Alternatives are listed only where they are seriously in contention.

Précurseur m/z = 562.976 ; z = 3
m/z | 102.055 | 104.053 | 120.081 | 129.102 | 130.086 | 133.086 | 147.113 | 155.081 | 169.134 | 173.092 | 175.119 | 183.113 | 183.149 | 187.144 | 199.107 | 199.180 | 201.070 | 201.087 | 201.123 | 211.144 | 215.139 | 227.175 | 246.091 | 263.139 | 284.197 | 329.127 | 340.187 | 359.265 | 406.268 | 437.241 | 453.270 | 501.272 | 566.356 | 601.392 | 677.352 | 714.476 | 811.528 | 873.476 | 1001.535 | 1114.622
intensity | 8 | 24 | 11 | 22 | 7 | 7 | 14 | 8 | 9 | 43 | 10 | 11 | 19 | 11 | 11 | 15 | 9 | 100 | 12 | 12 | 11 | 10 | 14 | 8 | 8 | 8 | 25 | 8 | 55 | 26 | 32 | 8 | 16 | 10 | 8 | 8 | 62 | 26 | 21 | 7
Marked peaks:
175.119,y1 +R
677.352,y4 +K[Carbamidomethyl]MW
873.476,y6 +PV
437.241,y6++
1001.535,y8 +GA
501.272,y8++
1114.622,y9 +L
246.091,b2 +MN
329.127,b3-H2O
284.197,internal LLG
104.053,M immonium
First choice: MNTILLGAPVK[Carbamidomethyl]MWR, 35%; something unlisted, 65%

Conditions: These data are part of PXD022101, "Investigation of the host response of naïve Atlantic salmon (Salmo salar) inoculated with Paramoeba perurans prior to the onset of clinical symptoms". Sample organism: Salmo salar. Experimental condition: material: blood serum. Digestion was done with trypsin. Tandem mass spectra were obtained on Q Exactive by means of HCD fragmentation.